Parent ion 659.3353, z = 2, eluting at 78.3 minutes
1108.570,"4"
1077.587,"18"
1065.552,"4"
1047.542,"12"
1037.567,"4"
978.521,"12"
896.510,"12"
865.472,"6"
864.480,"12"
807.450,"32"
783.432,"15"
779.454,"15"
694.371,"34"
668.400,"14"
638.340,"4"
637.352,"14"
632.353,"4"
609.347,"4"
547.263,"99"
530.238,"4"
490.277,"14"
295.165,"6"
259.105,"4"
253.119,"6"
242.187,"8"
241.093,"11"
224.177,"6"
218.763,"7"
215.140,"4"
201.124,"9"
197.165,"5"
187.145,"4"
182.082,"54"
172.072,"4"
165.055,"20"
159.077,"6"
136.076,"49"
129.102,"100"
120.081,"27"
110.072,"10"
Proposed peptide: RYAVFGLGNSAY (prob. 99%)
Mods: none | Error: +3.6 ppm | Taxon: Homo sapiens | Order not fixed by the main ion series: R1-V4
Interpreted peaks:
182.082	y1
136.076	imm. Y
694.371	b6
807.450	b7
120.081	imm. F
779.454	a7
490.277	b4
637.352	b5
1047.542	b10-H2O
864.480	b8
978.521	b9
241.093	GNS-H2O internal
253.119	y2
259.105	GNS internal
1065.552	b10

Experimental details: Source species: Homo sapiens. The sample: extract: MHC class I immunoprecipitated peptides. Measurement was carried out with no protease digestion. The mass spectrometer used for acquisition was orbitrap.